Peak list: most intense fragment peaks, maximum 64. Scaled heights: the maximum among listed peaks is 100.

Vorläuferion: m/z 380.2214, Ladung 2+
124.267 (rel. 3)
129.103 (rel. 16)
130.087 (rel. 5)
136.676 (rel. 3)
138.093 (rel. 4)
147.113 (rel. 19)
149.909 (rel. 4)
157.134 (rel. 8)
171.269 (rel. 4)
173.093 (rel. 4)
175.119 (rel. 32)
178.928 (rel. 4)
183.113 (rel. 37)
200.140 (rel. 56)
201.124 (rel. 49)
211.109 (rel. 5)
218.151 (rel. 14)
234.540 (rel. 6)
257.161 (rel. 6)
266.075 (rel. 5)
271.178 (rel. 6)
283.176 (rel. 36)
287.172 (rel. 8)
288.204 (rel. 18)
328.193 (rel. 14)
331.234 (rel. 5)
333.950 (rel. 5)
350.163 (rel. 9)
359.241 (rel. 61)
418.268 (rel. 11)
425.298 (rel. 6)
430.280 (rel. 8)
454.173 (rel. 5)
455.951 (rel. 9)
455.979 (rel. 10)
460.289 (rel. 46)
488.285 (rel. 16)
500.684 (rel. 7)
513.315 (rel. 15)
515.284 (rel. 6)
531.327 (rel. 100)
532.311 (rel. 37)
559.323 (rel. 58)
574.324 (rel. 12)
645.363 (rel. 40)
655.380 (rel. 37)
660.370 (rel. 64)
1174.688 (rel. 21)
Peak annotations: 175.119 y1 +R, 288.204 y2 +L, 359.241 y3 +A, 488.285 y4 +E, 559.323 y5 +A, 660.370 y6 +T, 201.124 b2 +VT, 271.178 y2-NH3, 183.113 b2-H2O
Best match: VTAEALR, 0.95
Mods: none
Explained intensity: 36%
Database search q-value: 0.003
Measured neutral mass: 758.428 Da
Order not fixed by the main ion series: none

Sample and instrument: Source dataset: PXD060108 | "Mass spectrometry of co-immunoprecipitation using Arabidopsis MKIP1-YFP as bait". Source organism: Arabidopsis thaliana. Recorded for this sample: strain: Col-0; extract: anti-YFP co-immunoprecipitate. Digested with trypsin. MS/MS acquired on Q Exactive. These are deconvoluted peaks, so an ion of higher charge, the precursor included, can appear at its 1+ m/z.